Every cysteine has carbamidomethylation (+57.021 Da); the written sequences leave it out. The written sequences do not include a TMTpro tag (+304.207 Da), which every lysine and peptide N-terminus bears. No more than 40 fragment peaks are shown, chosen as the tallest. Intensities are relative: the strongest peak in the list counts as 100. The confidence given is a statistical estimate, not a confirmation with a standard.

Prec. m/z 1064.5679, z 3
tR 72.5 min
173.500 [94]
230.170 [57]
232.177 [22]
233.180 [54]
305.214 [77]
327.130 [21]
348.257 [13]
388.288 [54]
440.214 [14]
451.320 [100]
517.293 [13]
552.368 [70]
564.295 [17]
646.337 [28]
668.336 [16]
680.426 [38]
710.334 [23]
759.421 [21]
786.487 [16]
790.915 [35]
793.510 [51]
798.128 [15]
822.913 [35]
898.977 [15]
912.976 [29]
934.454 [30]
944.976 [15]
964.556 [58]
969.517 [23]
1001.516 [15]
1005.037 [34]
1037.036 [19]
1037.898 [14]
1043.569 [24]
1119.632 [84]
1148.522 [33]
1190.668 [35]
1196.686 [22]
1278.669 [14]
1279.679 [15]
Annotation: 305.214 [whole tag], 327.130 [int PND], 440.214 [int PNDL], 451.320 [y1], 517.293 [b2-CH4SO], 552.368 [y2], 646.337 [b3-CH4SO], 680.426 [y3], 710.334 [b3], 759.421 [b4-CH4SO], 793.510 [y4], 822.913 [b9²⁺], 944.976 [b11²⁺], 1001.516 [b12²⁺], 1037.036 [b13²⁺], 1119.632 [y7], 1148.522 [b8-CH4SO], 1190.668 [y8]
Assignment: M(ox)EEICGGDKPFLAPNDLQTK (prob. 0.90)
Modifications: oxidation on M1 | Molecular formula: C121[13C]21H230N28[15N]6O43S2 | Theoretical neutral mass: 3190.6824 Da | Error: -0.2 ppm | Explained intensity: 51% | Backbone bonds with an ion: 9 of 19 | Taxon: Rattus norvegicus | Neutral mass: 3190.682 Da

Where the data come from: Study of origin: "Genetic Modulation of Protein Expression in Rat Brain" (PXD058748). The sample under study is from Rattus norvegicus. Peptides were produced with trypsin as the protease. Tandem mass spectra were obtained on Orbitrap Fusion by means of HCD fragmentation.